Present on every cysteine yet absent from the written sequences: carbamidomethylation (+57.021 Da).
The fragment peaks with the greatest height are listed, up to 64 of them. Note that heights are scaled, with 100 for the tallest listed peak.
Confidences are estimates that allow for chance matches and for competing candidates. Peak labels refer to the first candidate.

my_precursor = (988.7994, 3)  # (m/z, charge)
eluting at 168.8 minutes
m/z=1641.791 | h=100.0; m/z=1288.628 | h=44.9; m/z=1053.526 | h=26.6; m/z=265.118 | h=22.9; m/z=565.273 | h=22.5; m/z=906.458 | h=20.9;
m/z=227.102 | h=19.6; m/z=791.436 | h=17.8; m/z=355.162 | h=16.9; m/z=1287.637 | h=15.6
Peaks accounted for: 227.10 (internal PE), 265.12 (a2), 355.16 (internal PEQ), 565.27 (y4), 791.44 (y6), 906.46 (y7), 1053.53 (y8), 1287.64 (y10), 1641.79 (y13)
Suggested sequence: EYGSTSSIDVQGVPEQSFFDILNEFR
Certainty: low, 60%

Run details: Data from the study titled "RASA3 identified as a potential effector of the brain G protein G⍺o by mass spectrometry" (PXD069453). organism=Mus musculus. Experimental condition: material: whole brain lysate immunoprecipitate; treatment: control IgG IP; extract: gel plug in-gel tryptic digest. Enzymatic digestion was performed using trypsin. Spectra were acquired on Q Exactive Plus.